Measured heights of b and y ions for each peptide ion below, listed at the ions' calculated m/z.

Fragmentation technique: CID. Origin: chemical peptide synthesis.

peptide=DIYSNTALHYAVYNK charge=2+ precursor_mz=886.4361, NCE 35
261.156 6 y2
392.182 4 b3
424.219 34 y3
479.214 4 b4
508.246 1 b9^2+
523.287 21 y4
539.788 1 y9^2+
590.311 3 y10^2+
593.257 2 b5
594.325 26 y5
625.296 1 b11^2+
647.333 7 y11^2+
674.830 2 b12^2+
690.849 39 y12^2+
694.304 9 b6
756.362 3 b13^2+
757.388 43 y6
765.341 7 b7
772.381 100 y13^2+
813.383 2 b14^2+
828.923 33 y14^2+
878.425 9 b8
894.447 25 y7
1007.531 46 y8
1015.484 31 b9
1078.568 39 y9
1178.548 29 b10
1179.616 38 y10
1249.585 35 b11
1293.659 15 y11
1348.653 72 b12
1380.691 23 y12
1511.717 23 b13
1543.754 6 y13
1625.759 10 b14

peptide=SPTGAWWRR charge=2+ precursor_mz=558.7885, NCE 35
175.119 41 y1
185.092 16 b2
286.140 9 b3
331.220 7 y2
343.161 11 b4
352.193 6 y4^2+
387.712 18 y5^2+
414.198 18 b5
416.222 47 y6^2+
466.746 56 y7^2+
471.733 22 b8^2+
515.273 52 y8^2+
517.299 26 y3
600.278 19 b6
703.379 20 y4
774.416 7 y5
786.357 7 b7
831.437 16 y6
932.485 11 y7
942.458 100 b8
1029.538 1 y8

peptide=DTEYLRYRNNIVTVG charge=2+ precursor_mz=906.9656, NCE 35
276.155 1 y3
346.124 1 b3
375.224 1 y4
471.222 1 b7^2+
488.308 1 y5
509.188 1 b4
518.283 1 y9^2+
549.272 1 b8^2+
596.333 1 y10^2+
602.351 1 y6
606.294 2 b9^2+
622.272 1 b5
652.875 1 y11^2+
663.315 4 b10^2+
716.394 1 y7
719.857 2 b11^2+
734.407 18 y12^2+
769.392 3 b12^2+
778.373 3 b6
798.928 2 y13^2+
819.915 5 b13^2+
849.452 100 y14^2+
869.450 7 b14^2+
872.495 1 y8
941.436 1 b7
1035.558 4 y9
1097.537 1 b8
1191.659 1 y10
1211.580 1 b9
1304.743 1 y11
1325.623 1 b10
1438.707 1 b11
1467.807 1 y12
1537.776 1 b12
1638.823 1 b13

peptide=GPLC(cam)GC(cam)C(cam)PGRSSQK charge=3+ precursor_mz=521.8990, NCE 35
147.113 1 y1
155.081 4 b2
268.166 5 b3
275.171 1 y2
303.172 1 y5^2+
331.683 1 y6^2+
362.203 1 y3
380.209 2 y7^2+
428.196 5 b4
449.235 1 y4
460.224 5 y8^2+
485.218 2 b5
540.240 5 y9^2+
558.231 1 b10^2+
568.750 31 y10^2+
601.747 1 b11^2+
645.248 2 b6
645.263 2 b12^2+
648.766 100 y11^2+
662.358 1 y6
705.308 67 y12^2+
709.292 3 b13^2+
753.834 1 y13^2+
759.411 1 y7
805.279 1 b7
902.332 1 b8
919.441 1 y8
1115.454 1 b10
1136.494 1 y10
1202.486 1 b11

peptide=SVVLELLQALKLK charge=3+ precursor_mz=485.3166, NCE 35
147.113 1 y1
187.108 8 b2
251.192 1 y4^2+
260.197 1 y2
286.176 2 b3
350.739 1 y6^2+
388.292 1 y3
399.260 1 b4
407.281 3 y7^2+
463.823 2 y8^2+
501.376 1 y4
528.303 4 b5
528.345 4 y9^2+
572.413 1 y5
584.887 13 y10^2+
597.876 1 b11^2+
634.421 100 y11^2+
641.387 1 b6
654.419 1 b12^2+
683.955 1 y12^2+
700.472 1 y6
754.471 1 b7
813.556 1 y7
882.529 1 b8
953.567 1 b9

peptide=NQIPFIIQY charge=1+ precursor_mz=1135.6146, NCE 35
356.193 4 b3
423.224 1 y3
453.246 1 b4
536.308 1 y4
600.314 5 b5
683.376 1 y5
713.398 28 b6
780.429 100 y6
826.482 37 b7
893.513 13 y7
954.541 24 b8
1021.572 1 y8

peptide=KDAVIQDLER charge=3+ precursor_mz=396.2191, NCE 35
158.087 1 b3^2+
175.119 5 y1
209.126 4 y3^2+
244.129 7 b2
264.163 16 b5^2+
266.640 12 y4^2+
304.162 25 y2
315.166 2 b3
328.192 85 b6^2+
330.669 47 y5^2+
385.706 19 b7^2+
387.211 20 y6^2+
414.235 56 b4
417.246 22 y3
436.745 1 y7^2+
442.248 14 b8^2+
472.264 48 y8^2+
506.769 3 b9^2+
527.319 61 b5
529.777 12 y9^2+
532.273 100 y4
655.377 6 b6
660.331 21 y5
770.404 5 b7
773.415 1 y6
883.488 1 b8

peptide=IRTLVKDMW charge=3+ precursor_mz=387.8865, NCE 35
135.600 1 b2^2+
186.124 1 b3^2+
205.097 36 y1
242.666 7 b4^2+
270.192 2 b2
290.133 1 y4^2+
292.200 14 b5^2+
336.138 1 y2
339.668 5 y5^2+
356.247 2 b6^2+
371.240 5 b3
396.210 1 y6^2+
413.761 3 b7^2+
451.165 1 y3
479.281 100 b8^2+
484.324 18 b4
524.784 4 y8^2+
579.260 24 y4
583.393 10 b5
678.328 9 y5
711.488 1 b6
826.515 1 b7

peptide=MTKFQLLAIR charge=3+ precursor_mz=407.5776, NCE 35
175.119 1 y1
180.124 1 y3^2+
181.099 1 b3^2+
233.095 4 b2
236.666 6 y4^2+
254.633 1 b4^2+
288.203 7 y2
293.208 2 y5^2+
318.662 2 b5^2+
357.237 1 y6^2+
359.240 43 y3
361.190 9 b3
375.204 14 b6^2+
430.771 1 y7^2+
467.265 2 b8^2+
472.324 28 y4
494.819 20 y8^2+
508.259 1 b4
523.807 1 b9^2+
545.343 100 y9^2+
585.408 7 y5
636.317 4 b5
713.467 1 y6
749.401 8 b6
860.535 3 y7
862.486 1 b7
933.523 1 b8
1046.607 1 b9